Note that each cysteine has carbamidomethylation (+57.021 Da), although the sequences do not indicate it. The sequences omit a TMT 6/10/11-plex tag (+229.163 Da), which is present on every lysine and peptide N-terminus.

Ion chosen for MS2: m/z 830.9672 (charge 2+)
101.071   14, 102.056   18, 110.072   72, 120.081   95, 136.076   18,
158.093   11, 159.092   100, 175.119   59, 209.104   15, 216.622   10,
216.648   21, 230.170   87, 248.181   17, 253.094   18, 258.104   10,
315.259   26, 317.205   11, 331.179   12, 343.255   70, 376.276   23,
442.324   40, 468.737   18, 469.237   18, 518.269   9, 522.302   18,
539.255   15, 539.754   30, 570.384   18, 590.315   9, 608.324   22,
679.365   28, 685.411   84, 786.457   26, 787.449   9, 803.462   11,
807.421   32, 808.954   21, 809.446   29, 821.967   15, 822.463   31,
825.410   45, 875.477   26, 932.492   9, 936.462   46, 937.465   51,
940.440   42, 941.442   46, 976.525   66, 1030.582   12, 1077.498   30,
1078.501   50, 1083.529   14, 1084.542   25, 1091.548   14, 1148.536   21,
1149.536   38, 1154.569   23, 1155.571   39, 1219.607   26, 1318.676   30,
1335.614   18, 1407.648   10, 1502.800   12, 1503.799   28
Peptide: LVQDTPFLTGQGR
Estimated confidence: very strong, 99%
Mods: only the fixed ones | Matched intensity: 38% | Cleavages seen: 8 of 12 | Protein match: Caspase recruitment domain-containing protein 19 (Card19, A0A0G2K7J6) | Protein positions: 44-56 | Taxon: Rattus norvegicus | Observed mass: 1659.920 Da | Residues the ladder does not order: P6-F7, T9-G12
Labelled peaks: y1 +R = 175.119 | y5 = 518.269 | y8 +PFL = 875.477 | y9 +T = 976.525 | y10 +D = 1091.548 | y11 +Q = 1219.607 | y12 +V = 1318.676 | b1 +L = 343.255 | b2 +V = 442.324 | b3 +Q = 570.384 | b4 +D = 685.411 | b5 +T = 786.457 | b7 +PF = 1030.582 | y1-NH3 = 158.093 | a1 = 315.259 | parent-H2O^2+ = 821.967 | immonium Q = 101.071 | immonium F = 120.081 | intact tag = 230.170
Probably co-isolated: SFGSAQEFAWAHDSSEYAIR/3 at m/z 830.06, with y4 = 522.302 | b4 = 608.324 | b5 = 679.365 | b6 = 807.421 | y7 = 825.410 | b7 = 936.462 | y8 = 940.440 | y9 = 1077.498 | b8 = 1083.529 | y10 = 1148.536 | b9 = 1154.569

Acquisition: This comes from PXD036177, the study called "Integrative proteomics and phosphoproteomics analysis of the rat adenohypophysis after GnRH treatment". Material from Rattus norvegicus was analysed. Peptides were produced with trypsin as the protease. Data were collected with HCD fragmentation on Q Exactive HF.